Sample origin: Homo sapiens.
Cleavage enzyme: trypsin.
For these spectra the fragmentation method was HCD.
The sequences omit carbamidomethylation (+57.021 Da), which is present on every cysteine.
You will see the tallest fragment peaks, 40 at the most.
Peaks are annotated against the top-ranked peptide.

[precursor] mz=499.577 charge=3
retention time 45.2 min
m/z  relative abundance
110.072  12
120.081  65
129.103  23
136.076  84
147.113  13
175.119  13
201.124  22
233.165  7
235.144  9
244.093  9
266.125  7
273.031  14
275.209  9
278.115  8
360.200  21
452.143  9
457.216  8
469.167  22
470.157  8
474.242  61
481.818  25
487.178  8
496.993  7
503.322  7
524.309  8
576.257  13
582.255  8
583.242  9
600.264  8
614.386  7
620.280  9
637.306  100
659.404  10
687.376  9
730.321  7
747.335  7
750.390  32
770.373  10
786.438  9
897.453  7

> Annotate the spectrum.
- y1, 175.119
- y3, 360.200
- y4, 474.242
- y5, 637.306
- y6, 750.390
- y7, 897.453
- b2, 244.093
- b5, 487.178
- b6, 600.264
- b7, 747.335
- y4-NH3, 457.216
- y5-NH3, 620.280
- b5-H2O, 469.167
- b5-NH3, 470.157
- b6-H2O, 582.255
- b6-NH3, 583.242
- int. YN, 278.115
- F immonium, 120.081
- Y immonium, 136.076

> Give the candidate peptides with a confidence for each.
ENGADIFLYNANR
Certainty: 0.99

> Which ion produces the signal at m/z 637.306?
The signal at m/z 637.306 corresponds to y5, namely the last 5 residues (YNANR), charge 1+.

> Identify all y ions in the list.
y1, y3, y4, y5, y6 and y7.

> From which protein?
Dual E2 ubiquitin-conjugating enzyme/E3 ubiquitin-protein ligase BIRC6 (BIRC6, Q9NR09), residues 2678 to 2690.

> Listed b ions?
b2, b5, b6 and b7.